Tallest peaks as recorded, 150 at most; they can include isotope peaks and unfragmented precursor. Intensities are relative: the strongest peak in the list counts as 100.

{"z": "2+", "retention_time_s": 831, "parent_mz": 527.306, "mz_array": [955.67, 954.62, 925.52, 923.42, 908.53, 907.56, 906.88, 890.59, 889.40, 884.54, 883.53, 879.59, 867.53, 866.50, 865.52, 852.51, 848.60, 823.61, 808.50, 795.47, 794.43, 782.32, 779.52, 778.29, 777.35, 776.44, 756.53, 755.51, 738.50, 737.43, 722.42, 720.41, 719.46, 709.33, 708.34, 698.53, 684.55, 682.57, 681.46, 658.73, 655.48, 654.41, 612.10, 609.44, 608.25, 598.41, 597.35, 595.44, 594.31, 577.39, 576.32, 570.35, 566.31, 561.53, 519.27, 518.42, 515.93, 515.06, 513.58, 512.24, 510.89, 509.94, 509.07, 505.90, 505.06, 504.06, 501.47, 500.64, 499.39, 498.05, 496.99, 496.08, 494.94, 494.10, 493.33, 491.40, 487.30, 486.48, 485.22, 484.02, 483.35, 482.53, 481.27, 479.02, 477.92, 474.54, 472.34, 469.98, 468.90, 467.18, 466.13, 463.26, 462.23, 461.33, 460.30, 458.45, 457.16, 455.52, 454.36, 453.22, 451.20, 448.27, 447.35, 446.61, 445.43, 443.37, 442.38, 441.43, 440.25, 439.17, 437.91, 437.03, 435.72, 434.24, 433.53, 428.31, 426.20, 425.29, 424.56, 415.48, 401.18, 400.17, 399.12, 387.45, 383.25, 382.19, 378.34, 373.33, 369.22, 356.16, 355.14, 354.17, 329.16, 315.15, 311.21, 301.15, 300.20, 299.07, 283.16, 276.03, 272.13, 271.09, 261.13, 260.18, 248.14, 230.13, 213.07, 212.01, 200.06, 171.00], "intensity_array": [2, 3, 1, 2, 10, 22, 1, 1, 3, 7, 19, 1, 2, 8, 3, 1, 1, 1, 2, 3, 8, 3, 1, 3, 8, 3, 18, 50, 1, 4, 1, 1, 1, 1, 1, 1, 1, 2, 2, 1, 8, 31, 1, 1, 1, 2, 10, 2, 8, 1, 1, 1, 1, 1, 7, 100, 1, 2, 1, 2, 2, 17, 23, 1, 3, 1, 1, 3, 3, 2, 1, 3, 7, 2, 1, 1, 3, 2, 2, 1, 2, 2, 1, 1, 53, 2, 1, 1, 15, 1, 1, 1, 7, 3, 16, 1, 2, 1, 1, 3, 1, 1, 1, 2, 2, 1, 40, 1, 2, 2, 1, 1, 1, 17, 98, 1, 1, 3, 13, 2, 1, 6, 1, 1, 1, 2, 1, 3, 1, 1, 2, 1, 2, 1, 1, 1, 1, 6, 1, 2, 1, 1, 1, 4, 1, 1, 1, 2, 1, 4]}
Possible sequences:
* VAQTGHSLLK, probability 99%
Elemental formula: C46H80N14O14 | Calculated mass: 1052.5978 Da | Matched intensity: 59% | Bonds covered: 9 of 9 | Neutral mass: 1052.597 Da | Order taken from the database: none
Annotated peaks: 518.42 [p-H2O²⁺], 477.92 [y9²⁺], 755.51 [y7], 442.38 [y8²⁺], 654.41 [y6], 907.56 [b9], 883.53 [y8], 756.53 [y7+i], 460.30 [y4], 468.90 [y9-H2O²⁺], 597.35 [y5], 908.53 [b9+i], 777.35 [b8-NH3], 594.31 [b6], 655.48 [y6+i], 794.43 [b8], 866.50 [y8-NH3], 884.54 [y8+i], 400.17 [b4], 737.43 [y7-H2O], 171.00 [b2], 260.18 [y2], 461.33 [y4+i], 865.52 [y8-H2O], 778.29 [b8-NH3+i], 776.44 [b8-H2O], 954.62 [y9], 373.33 [y3], 795.47 [b8+i], 867.53 [y8-NH3+i], 440.25 [b5-NH3], 681.46 [b7], 595.44 [b6+i], 598.41 [y5+i], 955.67 [y9+i], 738.50 [y7-H2O+i], 401.18 [b4+i], 441.43 [b5-NH3+i]

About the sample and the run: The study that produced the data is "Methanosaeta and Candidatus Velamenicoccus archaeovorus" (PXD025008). Sample conditions: run type: fraction series; organism: Methanosaeta and Candidatus Velamenicoccus archaeovorus (enrichment culture); material: cells; medium: methanogenic medium with limonene as carbon source; fraction: gel slice 10. The proteins were cleaved with trypsin. MS/MS on LTQ Orbitrap Velos, fragmentation by CID. Fragment m/z values are accurate only to about 0.5.